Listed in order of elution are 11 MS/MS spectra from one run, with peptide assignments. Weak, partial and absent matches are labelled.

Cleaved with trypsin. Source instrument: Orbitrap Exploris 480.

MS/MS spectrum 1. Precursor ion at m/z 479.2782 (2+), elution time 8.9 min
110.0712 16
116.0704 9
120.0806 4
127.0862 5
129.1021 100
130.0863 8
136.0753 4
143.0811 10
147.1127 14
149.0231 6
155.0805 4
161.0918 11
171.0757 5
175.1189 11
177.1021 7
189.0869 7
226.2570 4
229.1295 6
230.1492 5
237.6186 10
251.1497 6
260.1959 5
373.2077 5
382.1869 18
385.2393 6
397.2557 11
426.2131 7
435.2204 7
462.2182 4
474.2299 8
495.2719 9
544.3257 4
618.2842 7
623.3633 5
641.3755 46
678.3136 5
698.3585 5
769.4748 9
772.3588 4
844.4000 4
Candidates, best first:
1. KTSSFFLK	0.45
Ions assigned: 147.11 y1, 260.20 y2, 641.38 y5, 230.15 b2, 698.36 b6, 129.10 y1-H2O, 130.09 y1-NH3, 623.36 y5-H2O, 120.08 Imm-F

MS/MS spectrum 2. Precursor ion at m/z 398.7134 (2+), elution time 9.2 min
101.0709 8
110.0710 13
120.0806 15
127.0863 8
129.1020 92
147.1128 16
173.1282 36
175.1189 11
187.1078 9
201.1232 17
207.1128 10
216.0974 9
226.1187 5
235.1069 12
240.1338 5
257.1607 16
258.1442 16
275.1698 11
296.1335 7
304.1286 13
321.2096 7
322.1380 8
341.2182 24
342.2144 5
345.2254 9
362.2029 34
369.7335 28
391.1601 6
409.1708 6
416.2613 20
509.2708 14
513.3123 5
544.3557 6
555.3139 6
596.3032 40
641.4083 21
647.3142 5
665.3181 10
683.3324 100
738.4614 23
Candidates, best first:
1. ISSFSQK	0.95
Ions assigned: 147.11 y1, 275.17 y2, 362.20 y3, 509.27 y4, 596.30 y5, 683.33 y6, 201.12 b2, 129.10 y1-H2O, 257.16 y2-H2O, 258.14 y2-NH3, 665.32 y6-H2O, 173.13 a2, 207.11 int SF-CO, 216.10 int SQ, 235.11 int SF, 304.13 int SSF-H2O, 322.14 int SSF, 409.17 int SSFS, 101.07 Imm-Q, 120.08 Imm-F
Probably mixed in: LKDVPPKQLR/3 at m/z 398.58, with 175.12 y1, 416.26 y3, 544.36 y4, 641.41 y5, 738.46 y6

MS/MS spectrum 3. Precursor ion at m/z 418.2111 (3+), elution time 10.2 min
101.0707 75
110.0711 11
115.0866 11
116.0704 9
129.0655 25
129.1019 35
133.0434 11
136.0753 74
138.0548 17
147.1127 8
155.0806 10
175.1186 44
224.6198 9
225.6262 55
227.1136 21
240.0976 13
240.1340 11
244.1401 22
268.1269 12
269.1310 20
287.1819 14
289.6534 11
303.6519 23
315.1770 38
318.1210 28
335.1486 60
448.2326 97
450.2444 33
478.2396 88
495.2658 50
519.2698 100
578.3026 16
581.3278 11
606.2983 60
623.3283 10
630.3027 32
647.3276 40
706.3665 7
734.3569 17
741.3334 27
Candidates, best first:
1. SRAYQQALC[Carbamidomethyl]R	0.99
Ions assigned: 175.12 y1, 335.15 y2, 448.23 y3, 224.62 y3^2+, 519.27 y4, 647.33 y5, 244.14 b2, 315.18 b3, 478.24 b4, 606.30 b5, 303.65 b5^2+, 734.36 b6, 318.12 y2-NH3, 630.30 y5-NH3, 227.11 b2-NH3, 287.18 a3, 450.24 a4, 578.30 a5, 706.37 a6, 101.07 Imm-Q, 133.04 Imm-C(cam), 136.08 Imm-Y

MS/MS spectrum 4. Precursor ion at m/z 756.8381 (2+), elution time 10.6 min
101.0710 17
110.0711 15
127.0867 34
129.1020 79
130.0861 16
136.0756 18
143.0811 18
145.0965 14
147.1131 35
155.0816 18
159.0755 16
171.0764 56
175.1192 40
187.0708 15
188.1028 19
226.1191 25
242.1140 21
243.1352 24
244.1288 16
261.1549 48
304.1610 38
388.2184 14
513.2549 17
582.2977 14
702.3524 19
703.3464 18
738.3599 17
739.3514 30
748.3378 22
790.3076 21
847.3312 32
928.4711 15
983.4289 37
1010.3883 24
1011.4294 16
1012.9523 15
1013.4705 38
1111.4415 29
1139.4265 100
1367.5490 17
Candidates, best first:
1. NRC[Carbamidomethyl]NNMGYEINK	0.99
Ions assigned: 147.11 y1, 261.15 y2, 790.31 b6, 847.33 b7, 1010.39 b8, 1139.43 b9, 129.10 y1-H2O, 130.09 y1-NH3, 244.13 y2-NH3, 1111.44 a9, 748.34 precursor-NH3^2+, 136.08 Imm-Y

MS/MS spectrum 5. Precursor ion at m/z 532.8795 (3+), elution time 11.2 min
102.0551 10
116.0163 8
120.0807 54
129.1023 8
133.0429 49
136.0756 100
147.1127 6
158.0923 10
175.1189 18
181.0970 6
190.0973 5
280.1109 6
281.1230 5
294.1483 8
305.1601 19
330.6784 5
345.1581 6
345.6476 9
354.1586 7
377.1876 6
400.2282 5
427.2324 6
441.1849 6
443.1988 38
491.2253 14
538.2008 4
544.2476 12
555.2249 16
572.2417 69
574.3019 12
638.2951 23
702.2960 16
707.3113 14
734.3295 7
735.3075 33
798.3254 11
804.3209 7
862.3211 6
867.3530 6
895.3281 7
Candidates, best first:
1. GRNDEYC[Carbamidomethyl]FNM[Oxidation]M[Oxidation]K	0.99
Ions assigned: 147.11 y1, 294.15 y2, 441.18 y3, 555.22 y4, 702.30 y5, 862.32 y6, 443.20 b4, 572.24 b5, 735.31 b6, 895.33 b7, 129.10 y1-H2O, 377.19 y3-CH4SO, 491.23 y4-CH4SO, 538.20 y4-NH3, 638.30 y5-CH4SO, 798.33 y6-CH4SO, 544.25 a5, 707.31 a6, 102.06 Imm-E, 120.08 Imm-F, 133.04 Imm-C(cam), 136.08 Imm-Y

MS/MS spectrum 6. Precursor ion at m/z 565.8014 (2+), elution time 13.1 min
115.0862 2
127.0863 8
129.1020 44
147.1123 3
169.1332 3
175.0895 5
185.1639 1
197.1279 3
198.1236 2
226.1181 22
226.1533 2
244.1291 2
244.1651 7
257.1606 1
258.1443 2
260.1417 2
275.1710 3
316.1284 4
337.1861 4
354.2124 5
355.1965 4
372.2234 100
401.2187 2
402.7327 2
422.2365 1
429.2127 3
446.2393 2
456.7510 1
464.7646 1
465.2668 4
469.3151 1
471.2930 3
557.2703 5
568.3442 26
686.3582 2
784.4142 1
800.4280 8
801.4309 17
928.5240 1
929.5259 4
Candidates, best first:
1. KDVKC[Carbamidomethyl]QPQK	0.80
Ions assigned: 147.11 y1, 275.17 y2, 372.22 y3, 244.13 b2, 471.29 b4, 129.10 y1-H2O, 257.16 y2-H2O, 258.14 y2-NH3, 354.21 y3-H2O, 355.20 y3-NH3, 226.12 b2-H2O

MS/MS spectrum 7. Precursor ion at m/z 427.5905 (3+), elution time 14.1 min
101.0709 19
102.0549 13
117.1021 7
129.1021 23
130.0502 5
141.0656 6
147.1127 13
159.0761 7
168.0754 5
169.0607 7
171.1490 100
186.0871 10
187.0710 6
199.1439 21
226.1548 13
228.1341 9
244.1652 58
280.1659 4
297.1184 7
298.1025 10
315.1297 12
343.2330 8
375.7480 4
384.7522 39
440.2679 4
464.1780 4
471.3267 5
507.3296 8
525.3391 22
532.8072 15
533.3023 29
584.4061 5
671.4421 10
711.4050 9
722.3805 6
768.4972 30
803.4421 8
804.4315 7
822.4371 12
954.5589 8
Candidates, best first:
1. VVQGEPSLKVPK	0.99
Ions assigned: 147.11 y1, 244.17 y2, 343.23 y3, 471.33 y4, 584.41 y5, 671.44 y6, 768.50 y7, 384.75 y7^2+, 954.56 y9, 199.14 b2, 129.10 y1-H2O, 226.15 y2-H2O, 375.75 y7-H2O^2+, 440.27 y8-H2O^2+, 532.81 y10-H2O^2+, 533.30 y10-NH3^2+, 171.15 a2, 159.08 int GE-CO, 169.06 int GE-H2O, 186.09 int QG, 187.07 int GE, 228.13 int VQ, 297.12 int QGE-H2O, 315.13 int QGE, 525.34 int PSLKV, 101.07 Imm-Q, 102.05 Imm-E

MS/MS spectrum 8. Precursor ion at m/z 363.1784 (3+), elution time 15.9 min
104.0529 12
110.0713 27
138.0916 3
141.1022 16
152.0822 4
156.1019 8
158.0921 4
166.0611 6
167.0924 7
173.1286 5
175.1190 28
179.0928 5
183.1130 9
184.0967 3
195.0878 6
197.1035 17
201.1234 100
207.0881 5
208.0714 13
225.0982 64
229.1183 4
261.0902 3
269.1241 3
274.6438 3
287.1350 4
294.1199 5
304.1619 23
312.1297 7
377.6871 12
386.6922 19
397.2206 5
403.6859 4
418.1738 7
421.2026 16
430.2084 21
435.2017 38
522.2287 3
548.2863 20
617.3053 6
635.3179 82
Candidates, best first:
1. DLSHSIMER	0.99
Ions assigned: 175.12 y1, 304.16 y2, 435.20 y3, 548.29 y4, 274.64 y4^2+, 635.32 y5, 386.69 y6^2+, 430.21 y7^2+, 229.12 b2, 158.09 y1-NH3, 287.14 y2-NH3, 418.17 y3-NH3, 617.31 y5-H2O, 377.69 y6-H2O^2+, 421.20 y7-H2O^2+, 522.23 b5-H2O, 201.12 a2, 197.10 int SH-CO, 207.09 int SH-H2O, 225.10 int SH, 261.09 int ME, 294.12 int SHS-H2O, 312.13 int SHS, 104.05 Imm-M, 110.07 Imm-H

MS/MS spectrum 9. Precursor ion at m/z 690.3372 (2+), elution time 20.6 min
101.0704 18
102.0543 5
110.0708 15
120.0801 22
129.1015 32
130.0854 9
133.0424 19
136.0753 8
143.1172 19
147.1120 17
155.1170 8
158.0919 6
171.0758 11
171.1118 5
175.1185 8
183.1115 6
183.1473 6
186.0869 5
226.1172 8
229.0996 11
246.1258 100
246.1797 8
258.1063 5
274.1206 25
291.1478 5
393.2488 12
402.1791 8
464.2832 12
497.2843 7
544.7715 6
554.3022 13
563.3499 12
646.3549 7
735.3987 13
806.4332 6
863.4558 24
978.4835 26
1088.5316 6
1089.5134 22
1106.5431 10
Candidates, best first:
1. C[Carbamidomethyl]LQDGAGDVAFVK	0.99
Ions assigned: 147.11 y1, 246.18 y2, 393.25 y3, 464.28 y4, 563.35 y5, 735.40 y7, 806.43 y8, 863.46 y9, 978.48 y10, 1106.54 y11, 274.12 b2, 402.18 b3, 129.10 y1-H2O, 130.09 y1-NH3, 1088.53 y11-H2O, 1089.51 y11-NH3, 544.77 y11-H2O^2+, 133.04 a1, 246.13 a2, 143.12 int VA-CO, 171.11 int VA, 186.09 int GAG, 101.07 Imm-Q, 120.08 Imm-F

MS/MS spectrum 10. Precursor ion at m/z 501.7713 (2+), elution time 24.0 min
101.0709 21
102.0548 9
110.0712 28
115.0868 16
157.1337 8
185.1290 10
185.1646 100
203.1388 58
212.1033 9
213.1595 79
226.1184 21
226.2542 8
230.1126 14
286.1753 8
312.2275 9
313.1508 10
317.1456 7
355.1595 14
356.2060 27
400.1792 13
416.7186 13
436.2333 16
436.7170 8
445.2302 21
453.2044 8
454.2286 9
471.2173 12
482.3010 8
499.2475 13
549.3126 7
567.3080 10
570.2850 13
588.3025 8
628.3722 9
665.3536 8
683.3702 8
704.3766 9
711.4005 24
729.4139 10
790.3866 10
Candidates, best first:
1. QPSSLGLVAM	0.50
Ions assigned: 226.12 b2, 313.15 b3, 400.18 b4, 570.29 b6, 683.37 b7, 665.35 b7-H2O, 101.07 a1

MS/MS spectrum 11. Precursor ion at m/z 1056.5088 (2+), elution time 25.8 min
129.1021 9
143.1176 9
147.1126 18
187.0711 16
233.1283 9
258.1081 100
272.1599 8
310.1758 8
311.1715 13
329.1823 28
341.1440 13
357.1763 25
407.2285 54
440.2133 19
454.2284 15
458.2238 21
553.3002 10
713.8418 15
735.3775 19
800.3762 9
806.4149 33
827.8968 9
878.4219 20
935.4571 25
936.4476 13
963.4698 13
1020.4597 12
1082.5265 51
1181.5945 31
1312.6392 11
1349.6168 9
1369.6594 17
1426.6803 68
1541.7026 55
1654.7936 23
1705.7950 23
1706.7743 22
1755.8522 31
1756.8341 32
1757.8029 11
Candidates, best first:
1. ADAVTLDGGMVFEAGRDPYK	0.99
Ions assigned: 147.11 y1, 310.18 y2, 407.23 y3, 735.38 y6, 806.41 y7, 935.46 y8, 1082.53 y9, 1181.59 y10, 1312.64 y11, 1369.66 y12, 1426.68 y13, 713.84 y13^2+, 1541.70 y14, 1654.79 y15, 827.90 y15^2+, 878.42 y16^2+, 963.47 y18^2+, 187.07 b2, 258.11 b3, 357.18 b4, 458.22 b5, 800.38 b9, 1705.80 b17, 129.10 y1-H2O, 440.21 b5-H2O, 553.30 b6-H2O, 329.18 a4, 272.16 int AVT